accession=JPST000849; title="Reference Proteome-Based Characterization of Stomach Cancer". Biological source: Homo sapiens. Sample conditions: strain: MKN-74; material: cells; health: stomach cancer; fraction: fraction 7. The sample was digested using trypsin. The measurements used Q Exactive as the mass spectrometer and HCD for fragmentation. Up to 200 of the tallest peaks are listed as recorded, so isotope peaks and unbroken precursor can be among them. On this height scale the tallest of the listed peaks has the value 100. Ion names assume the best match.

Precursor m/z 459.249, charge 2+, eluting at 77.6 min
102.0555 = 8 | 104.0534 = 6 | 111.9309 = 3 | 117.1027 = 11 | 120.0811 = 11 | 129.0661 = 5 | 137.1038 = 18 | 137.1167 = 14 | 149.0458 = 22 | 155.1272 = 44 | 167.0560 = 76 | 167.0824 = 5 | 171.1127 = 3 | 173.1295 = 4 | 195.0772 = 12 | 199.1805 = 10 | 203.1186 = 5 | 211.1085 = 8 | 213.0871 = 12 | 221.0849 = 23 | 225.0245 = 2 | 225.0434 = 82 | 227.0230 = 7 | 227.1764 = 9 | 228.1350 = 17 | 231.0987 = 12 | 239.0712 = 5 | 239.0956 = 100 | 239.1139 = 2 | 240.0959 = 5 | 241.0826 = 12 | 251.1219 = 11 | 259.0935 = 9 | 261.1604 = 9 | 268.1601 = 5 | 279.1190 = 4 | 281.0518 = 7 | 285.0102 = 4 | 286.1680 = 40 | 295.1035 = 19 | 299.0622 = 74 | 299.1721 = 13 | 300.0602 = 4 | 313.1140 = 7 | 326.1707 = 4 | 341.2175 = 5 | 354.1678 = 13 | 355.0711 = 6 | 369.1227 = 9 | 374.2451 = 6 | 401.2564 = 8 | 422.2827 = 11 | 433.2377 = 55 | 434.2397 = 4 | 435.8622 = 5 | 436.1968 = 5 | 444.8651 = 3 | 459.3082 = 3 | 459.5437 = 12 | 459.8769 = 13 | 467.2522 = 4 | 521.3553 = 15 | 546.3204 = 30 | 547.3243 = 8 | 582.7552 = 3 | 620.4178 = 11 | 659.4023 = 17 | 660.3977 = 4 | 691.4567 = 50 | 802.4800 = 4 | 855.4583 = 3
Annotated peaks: y1+ at 155.1272, y2+ at 286.1680, y3+ at 433.2377, y4+ at 546.3204, y5+ at 659.4023, b2+ at 259.0935, y1-H2O+ at 137.1167, b2-H2O+ at 241.0826, b3-H2O+ at 354.1678, b4-H2O+ at 467.2522, a1+ at 102.0555, a2+ at 231.0987, LLF internal at 374.2451, imm. M at 104.0534, imm. F at 120.0811, y3+ M+1 at 434.2397, y4+ M+1 at 547.3243
Call: EELLFMK[+8.0142] [0.99]
PTMs: a heavy SILAC label on K7; Chemical formula: C36[13C]6H68N6[15N]2O12S; Calculated monoisotopic mass: 916.4819 Da; Backbone bonds with an ion: 5 of 6; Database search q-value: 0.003; From protein: Keratin, type I cytoskeletal 18 (KRT18, P05783); Organism: Homo sapiens; Precursor neutral mass: 916.483 Da; Order not fixed by the main ion series: none